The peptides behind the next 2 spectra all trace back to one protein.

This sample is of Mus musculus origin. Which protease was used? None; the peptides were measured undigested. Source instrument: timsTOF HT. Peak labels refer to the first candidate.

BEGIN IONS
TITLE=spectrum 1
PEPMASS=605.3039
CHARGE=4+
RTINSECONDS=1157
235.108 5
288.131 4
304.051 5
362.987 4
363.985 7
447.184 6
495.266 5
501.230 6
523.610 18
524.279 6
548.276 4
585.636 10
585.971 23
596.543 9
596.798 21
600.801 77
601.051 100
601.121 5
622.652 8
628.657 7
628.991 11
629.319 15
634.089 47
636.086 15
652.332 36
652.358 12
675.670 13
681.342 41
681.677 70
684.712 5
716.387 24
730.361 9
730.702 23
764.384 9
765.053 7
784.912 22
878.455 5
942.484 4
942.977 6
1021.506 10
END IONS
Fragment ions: 495.266 y8^2 | 652.358 y10^2 | 716.387 y11^2 | 784.912 y12^2 | 523.610 y12^3 | 585.636 y13^3 | 942.484 y14^2 | 628.657 y14^3 | 652.332 y15^3 | 1021.506 y16^2 | 681.342 y16^3 | 730.361 y17^3 | 447.184 b4-NH3 | 600.801 p-H2O^4 | 601.051 p-NH3^4 | 235.108 internal FS | 628.991 y14^3 M+1 | 681.677 y16^3 M+1 | 730.702 y17^3 M+1 | 942.977 y14^2 M+1
Candidate: QTFSAEWHQWKSTHRRLYG
Certainty: very high, 99%

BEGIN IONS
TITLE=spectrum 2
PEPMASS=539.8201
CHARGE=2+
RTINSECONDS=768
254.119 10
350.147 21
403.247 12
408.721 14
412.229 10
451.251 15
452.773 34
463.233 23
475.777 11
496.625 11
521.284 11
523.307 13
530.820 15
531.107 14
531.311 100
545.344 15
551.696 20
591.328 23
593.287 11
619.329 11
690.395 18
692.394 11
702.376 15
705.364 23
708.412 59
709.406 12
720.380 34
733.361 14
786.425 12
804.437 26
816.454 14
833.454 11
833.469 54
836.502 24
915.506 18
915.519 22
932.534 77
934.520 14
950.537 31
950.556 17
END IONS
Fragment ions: 545.344 y4 | 708.412 y5 | 836.502 y6 | 950.537 y7 | 475.777 y7^2 | 720.380 b5 | 833.469 b6 | 932.534 b7 | 702.376 b5-H2O | 816.454 b6-NH3 | 408.721 b6-NH3^2 | 915.506 b7-NH3 | 530.820 p-H2O^2 | 531.311 p-NH3^2 | 350.147 internal YW | 463.233 internal YWL | 591.328 internal KYWL
Candidate: KNKYWLVK
Certainty: high, 90%

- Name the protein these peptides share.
  Procathepsin L (Ctsl, P06797).

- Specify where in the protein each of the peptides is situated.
  QTFSAEWHQWKSTHRRLYG (23-41), KNKYWLVK (292-299).

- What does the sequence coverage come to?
  27/334 residues (8%).